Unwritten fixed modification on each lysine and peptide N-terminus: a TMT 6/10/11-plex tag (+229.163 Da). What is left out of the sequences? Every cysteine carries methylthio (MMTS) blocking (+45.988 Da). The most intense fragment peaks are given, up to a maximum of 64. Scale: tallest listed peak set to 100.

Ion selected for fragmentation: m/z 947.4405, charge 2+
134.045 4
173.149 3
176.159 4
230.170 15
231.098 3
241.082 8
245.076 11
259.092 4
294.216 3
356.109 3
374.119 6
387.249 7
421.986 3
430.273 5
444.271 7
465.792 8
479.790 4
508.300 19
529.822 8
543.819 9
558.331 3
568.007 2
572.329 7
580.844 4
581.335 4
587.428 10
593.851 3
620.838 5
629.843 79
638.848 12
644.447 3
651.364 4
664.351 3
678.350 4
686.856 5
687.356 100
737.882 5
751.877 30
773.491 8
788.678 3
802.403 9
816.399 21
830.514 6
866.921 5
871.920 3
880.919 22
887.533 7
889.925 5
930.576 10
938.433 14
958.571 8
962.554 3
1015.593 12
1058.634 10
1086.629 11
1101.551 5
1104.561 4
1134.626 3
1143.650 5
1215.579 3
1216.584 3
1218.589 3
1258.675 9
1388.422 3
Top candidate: KGQ[+0.9840]GGAGAGDDEEED [0.99]
Formula: C70[13C]8H122N18[15N]2O34 | Mass error: +1.2 ppm | Matched intensity: 76%
Peak assignments: 134.05 y1 | 587.43 b1 | 644.45 b2 | 773.49 b3 | 830.51 b4 | 887.53 b5 | 958.57 b6 | 1015.59 b7 | 508.30 b7(2+) | 1086.63 b8 | 543.82 b8(2+) | 1143.65 b9 | 572.33 b9(2+) | 1258.68 b10 | 629.84 b10(2+) | 687.36 b11(2+) | 751.88 b12(2+) | 816.40 b13(2+) | 880.92 b14(2+) | 245.08 y2-H2O | 374.12 y3-H2O | 620.84 b10-H2O(2+) | 678.35 b11-H2O(2+) | 871.92 b14-H2O(2+) | 930.58 a6 | 1058.63 a8 | 938.43 prec-H2O(2+) | 231.10 internal EE-CO | 241.08 internal EE-H2O | 259.09 internal EE | 230.17 whole tag

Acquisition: Source organism: Mus musculus. The sample: strain: C57BL/6J; material: quadriceps muscle; extract: TiO2 phosphopeptide enrichment (acetyl-lysine flow-through); sex: male; mixed groups: young, aged, aged + Corylin, pooled reference. The protease used was trypsin. Which instrument? Orbitrap Fusion Lumos.